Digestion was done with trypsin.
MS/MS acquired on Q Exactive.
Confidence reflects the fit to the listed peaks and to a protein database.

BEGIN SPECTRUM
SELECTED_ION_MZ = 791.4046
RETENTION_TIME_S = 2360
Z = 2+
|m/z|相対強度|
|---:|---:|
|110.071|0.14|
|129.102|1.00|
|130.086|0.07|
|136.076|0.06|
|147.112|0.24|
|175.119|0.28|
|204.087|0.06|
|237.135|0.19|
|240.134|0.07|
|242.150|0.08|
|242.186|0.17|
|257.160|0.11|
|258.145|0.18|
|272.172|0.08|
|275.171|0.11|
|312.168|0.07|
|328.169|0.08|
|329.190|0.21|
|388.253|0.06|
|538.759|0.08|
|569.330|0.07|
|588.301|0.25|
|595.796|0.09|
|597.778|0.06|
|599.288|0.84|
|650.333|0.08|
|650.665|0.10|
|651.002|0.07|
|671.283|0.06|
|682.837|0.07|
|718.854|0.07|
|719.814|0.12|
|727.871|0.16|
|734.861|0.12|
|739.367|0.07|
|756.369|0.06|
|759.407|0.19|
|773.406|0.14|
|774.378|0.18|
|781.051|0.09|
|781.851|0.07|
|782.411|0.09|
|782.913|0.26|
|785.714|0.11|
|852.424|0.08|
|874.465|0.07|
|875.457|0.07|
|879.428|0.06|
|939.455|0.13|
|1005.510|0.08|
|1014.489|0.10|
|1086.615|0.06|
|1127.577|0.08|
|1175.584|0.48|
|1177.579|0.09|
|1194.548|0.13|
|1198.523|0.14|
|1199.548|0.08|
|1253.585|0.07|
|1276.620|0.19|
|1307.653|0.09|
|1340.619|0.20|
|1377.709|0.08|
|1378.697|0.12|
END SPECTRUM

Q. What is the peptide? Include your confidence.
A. IKSTM(+15.99)MTQEQIQK
Conf.: highly likely
Competing matches: IKSTMM(+15.99)TQEQIQK - less likely
Localization is not certain.

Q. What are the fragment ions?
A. y1-H2O at 129.10, y1-NH3 at 130.09, y1 at 147.11, b2 at 242.19, y2-H2O at 257.16, y2-NH3 at 258.15, y2 at 275.17, y3 at 388.25, b10 2+ at 597.78, y12 2+ at 734.86, parent-CH4SO 2+ at 759.41, y7 at 874.47, y8 at 1005.51, b10 at 1194.55, y10 at 1253.59, y11-CH4SO at 1276.62, y11 at 1340.62

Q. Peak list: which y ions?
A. y1, y2, y3, y7, y8, y10, y11 and y12.

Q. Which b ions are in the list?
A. b2 and b10.

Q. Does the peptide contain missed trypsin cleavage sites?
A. Yes, 1: after K2.

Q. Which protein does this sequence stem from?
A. Unconventional myosin-VI (MYO6, Q9UM54, Homo sapiens), residues 885 to 897.